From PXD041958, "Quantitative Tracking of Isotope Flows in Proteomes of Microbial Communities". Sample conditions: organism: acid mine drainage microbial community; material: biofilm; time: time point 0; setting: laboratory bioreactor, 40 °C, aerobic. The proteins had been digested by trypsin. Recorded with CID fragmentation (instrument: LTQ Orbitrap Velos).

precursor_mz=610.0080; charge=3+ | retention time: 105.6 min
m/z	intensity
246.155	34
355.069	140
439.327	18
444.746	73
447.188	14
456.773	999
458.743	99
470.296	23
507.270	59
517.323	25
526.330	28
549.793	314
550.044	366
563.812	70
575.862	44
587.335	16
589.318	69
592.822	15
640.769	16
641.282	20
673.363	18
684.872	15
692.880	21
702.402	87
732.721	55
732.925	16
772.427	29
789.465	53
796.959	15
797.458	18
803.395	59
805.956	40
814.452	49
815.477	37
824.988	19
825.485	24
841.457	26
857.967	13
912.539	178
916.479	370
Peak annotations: 589.318 [y5], 702.402 [y6], 912.539 [y8], 456.773 [y8²⁺], 814.452 [y14²⁺], 857.967 [y15²⁺], 447.188 [b4], 803.395 [b7], 916.479 [b8], 458.743 [b8²⁺], 507.270 [b9²⁺], 563.812 [b10²⁺], 684.872 [b12²⁺], 841.457 [b15²⁺], 470.296 [int. KDLL]
Sequence: ISN(+0.98)MKDLLPILEQ(+0.98)IAK, 95%
Molecular formula: C82H142N18O26S
Calculated mass: 1827.0063 Da
Explained intensity: 59%
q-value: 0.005
Order not fixed by the main ion series: N3-M4, K5-L7, Q13-A15